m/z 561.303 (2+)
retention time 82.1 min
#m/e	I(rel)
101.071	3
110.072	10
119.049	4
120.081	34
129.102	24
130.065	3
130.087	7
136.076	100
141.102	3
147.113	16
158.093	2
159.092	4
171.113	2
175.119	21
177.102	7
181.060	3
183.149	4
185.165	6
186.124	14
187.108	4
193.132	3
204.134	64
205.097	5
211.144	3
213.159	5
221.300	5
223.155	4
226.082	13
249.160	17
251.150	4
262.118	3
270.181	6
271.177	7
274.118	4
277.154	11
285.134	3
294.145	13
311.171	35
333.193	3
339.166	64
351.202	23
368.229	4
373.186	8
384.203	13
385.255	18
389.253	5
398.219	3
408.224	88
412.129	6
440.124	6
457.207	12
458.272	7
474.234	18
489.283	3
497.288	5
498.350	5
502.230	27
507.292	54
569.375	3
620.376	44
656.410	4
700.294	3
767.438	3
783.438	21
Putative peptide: [Gln->pyro-Glu]-QNLYLVGFGK
Probability: 0.99
Molecular formula: C54H80N12O14
Theoretical neutral mass: 1120.5917 Da
Protein match: Glycerate kinase (GLYCTK, Q8IVS8)
Location: 79-88
Organism: Homo sapiens
Stretches of unproven order: Q1-N2
Ion assignments: 147.113 (y1 +K), 204.134 (y2 +G), 351.202 (y3 +F), 408.224 (y4 +G), 507.292 (y5 +V), 620.376 (y6 +L), 783.438 (y7 +Y), 226.082 (b2 +[Gln->pyro-Glu]-QN), 339.166 (b3 +L), 502.230 (b4 +Y), 129.102 (y1-H2O), 130.087 (y1-NH3), 186.124 (y2-H2O), 187.108 (y2-NH3), 333.193 (y3-H2O), 311.171 (a3), 474.234 (a4), 177.102 (int. GF-CO), 185.165 (int. LV-CO), 205.097 (int. GF), 213.159 (int. LV), 249.160 (int. LY-CO), 262.118 (int. GFG), 270.181 (int. LVG), 277.154 (int. LY), 101.071 (immonium Q), 120.081 (immonium F), 136.076 (immonium Y)

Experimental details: Origin (species): Homo sapiens. Sample details: material: liver tissue; method: LC-MS/MS, Q Exactive HF. Protease used: trypsin. Peptide fragmentation: HCD.